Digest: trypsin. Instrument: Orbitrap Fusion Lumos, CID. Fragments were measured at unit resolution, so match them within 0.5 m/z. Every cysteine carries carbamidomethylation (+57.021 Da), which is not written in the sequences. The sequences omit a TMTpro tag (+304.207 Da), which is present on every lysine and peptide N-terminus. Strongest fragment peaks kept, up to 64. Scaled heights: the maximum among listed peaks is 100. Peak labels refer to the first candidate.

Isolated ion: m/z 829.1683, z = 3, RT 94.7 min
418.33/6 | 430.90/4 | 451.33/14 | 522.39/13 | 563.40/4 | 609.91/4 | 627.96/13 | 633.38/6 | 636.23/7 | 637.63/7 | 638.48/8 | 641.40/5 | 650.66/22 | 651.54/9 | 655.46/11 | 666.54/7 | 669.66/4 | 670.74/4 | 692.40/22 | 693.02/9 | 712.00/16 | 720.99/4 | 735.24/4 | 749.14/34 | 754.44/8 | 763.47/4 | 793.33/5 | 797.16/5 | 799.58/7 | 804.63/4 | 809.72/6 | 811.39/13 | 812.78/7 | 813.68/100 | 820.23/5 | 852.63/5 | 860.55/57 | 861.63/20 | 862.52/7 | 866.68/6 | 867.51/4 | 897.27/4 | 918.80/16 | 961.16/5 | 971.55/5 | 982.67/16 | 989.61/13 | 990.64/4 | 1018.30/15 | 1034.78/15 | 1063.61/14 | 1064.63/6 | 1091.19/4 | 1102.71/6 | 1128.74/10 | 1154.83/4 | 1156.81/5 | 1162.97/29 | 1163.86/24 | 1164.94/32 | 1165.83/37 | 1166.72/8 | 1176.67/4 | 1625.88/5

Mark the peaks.
b(1) 418.33
y(5)^2+ 430.90
y(1) 451.33
y(2) 522.39
b(4)^2+ 563.40
b(5)^2+ 627.96
y(3)-NH3 633.38
b(6)^2+ 692.40
b(7)^2+ 749.14
y(4) 763.47
b(8)-H2O^2+ 804.63
b(8)^2+ 813.68
y(5) 860.55
y(5) 13C 861.63
y(10)^2+ 897.27
b(10)^2+ 918.80
y(11)^2+ 961.16
y(6)-H2O 971.55
b(11)^2+ 982.67
y(6) 989.61
y(6) 13C 990.64
b(12)^2+ 1018.30
y(12)^2+ 1034.78
y(7) 1102.71
b(8) 1625.88

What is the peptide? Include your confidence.
IFQKEEIEPLQAK 0.99